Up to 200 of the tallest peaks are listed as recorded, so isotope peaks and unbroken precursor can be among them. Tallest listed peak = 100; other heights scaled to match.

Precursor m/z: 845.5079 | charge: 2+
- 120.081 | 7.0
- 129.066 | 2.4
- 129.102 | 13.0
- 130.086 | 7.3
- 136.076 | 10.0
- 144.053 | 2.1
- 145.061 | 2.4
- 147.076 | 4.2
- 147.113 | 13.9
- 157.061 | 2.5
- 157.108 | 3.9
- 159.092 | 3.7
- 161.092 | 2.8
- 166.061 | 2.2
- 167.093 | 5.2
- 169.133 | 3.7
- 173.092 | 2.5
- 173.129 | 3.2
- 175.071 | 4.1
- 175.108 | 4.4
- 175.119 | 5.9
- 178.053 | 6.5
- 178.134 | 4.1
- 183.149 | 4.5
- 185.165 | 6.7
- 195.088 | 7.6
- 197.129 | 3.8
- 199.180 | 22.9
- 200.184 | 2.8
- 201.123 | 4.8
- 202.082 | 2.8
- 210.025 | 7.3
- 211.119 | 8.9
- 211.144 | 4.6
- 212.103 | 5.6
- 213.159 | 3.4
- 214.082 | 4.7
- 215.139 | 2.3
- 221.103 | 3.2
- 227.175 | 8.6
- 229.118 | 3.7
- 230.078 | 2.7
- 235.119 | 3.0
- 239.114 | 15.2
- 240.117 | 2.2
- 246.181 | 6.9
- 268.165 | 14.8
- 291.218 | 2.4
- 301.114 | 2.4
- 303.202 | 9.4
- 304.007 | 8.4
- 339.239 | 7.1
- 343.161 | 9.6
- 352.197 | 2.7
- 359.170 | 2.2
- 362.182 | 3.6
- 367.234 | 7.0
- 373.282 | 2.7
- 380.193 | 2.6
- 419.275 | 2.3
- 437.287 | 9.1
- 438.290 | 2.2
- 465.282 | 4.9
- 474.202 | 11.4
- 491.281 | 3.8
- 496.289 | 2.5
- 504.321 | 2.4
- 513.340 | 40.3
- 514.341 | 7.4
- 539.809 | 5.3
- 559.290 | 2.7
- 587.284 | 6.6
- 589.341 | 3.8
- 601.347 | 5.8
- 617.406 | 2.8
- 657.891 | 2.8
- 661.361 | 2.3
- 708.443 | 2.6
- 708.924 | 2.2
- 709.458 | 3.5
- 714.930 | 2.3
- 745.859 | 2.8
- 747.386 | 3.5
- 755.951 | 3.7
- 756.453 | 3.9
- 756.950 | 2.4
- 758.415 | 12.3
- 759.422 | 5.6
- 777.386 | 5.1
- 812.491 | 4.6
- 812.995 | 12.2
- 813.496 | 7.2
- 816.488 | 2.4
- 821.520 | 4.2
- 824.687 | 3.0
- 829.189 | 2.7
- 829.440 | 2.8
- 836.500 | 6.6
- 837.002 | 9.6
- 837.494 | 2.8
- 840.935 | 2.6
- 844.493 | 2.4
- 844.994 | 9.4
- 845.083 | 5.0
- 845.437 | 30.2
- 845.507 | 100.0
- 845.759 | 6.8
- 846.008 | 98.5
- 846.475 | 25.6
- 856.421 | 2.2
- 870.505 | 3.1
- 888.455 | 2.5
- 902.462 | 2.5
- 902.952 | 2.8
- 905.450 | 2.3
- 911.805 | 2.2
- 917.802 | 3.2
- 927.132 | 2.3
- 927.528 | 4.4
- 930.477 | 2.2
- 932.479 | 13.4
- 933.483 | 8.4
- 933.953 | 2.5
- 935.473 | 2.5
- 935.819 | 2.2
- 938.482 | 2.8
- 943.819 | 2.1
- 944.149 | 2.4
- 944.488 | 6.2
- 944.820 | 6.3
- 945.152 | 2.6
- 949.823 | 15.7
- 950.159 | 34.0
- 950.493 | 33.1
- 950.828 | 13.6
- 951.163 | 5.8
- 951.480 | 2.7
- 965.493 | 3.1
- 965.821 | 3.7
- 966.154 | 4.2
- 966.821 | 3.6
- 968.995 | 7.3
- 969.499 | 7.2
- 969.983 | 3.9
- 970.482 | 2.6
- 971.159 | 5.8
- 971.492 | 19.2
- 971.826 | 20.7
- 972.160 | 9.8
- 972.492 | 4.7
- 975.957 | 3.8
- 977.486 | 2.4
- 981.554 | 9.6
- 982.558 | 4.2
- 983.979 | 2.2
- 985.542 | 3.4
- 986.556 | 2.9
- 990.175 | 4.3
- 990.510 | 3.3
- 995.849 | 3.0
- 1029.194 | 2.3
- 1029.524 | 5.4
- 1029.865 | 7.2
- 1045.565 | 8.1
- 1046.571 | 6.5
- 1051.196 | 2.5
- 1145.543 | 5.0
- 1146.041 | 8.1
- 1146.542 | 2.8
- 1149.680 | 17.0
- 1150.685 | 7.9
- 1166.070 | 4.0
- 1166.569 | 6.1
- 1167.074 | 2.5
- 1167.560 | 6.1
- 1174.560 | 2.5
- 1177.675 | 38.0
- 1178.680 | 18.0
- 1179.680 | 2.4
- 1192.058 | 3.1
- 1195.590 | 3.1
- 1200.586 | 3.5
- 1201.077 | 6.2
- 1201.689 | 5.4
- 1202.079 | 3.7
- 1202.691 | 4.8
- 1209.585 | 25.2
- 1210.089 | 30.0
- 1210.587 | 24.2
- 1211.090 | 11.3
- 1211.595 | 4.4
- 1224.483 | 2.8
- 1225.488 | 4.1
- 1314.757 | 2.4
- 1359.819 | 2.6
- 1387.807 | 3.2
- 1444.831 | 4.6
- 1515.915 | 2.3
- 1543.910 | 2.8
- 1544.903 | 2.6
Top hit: RPLEVLLGCPVPLGVK
Reliability: moderate
Measured neutral mass: 1689.001 Da
Peak assignments: y1 = 147.113; y2 = 246.181; y3 = 303.202; y5 = 513.340; y7 = 709.458; b4 = 496.289; b6 = 708.443; b7 = 821.520; b9 = 981.554; b9(2+) = 491.281; b10(2+) = 539.809; b11 = 1177.675; b11(2+) = 589.341; b13 = 1387.807; b14 = 1444.831; b15 = 1543.910; y1-18 = 129.102; y1-17 = 130.086; a11 = 1149.680; a13 = 1359.819; a15 = 1515.915; precursor-18(2+) = 836.500; precursor-17(2+) = 837.002; precursor(2+) = 845.507; internal PLG = 268.165; internal VPLG = 367.234; y5 M+1 = 514.341; precursor(2+) M+1 = 846.008; b9 M+1 = 982.558; a11 M+1 = 1150.685; b11 M+1 = 1178.680; b11 M+2 = 1179.680; b15 M+1 = 1544.903

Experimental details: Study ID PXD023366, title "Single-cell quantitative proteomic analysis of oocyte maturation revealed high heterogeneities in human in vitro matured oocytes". The biological material was derived from Homo sapiens. Conditions of this sample: material: oocyte (single cell); time: germinal vesicle stage; treatment: none (immature). Proteolysis: trypsin. Mass spectrometer Q Exactive HF, fragmentation HCD.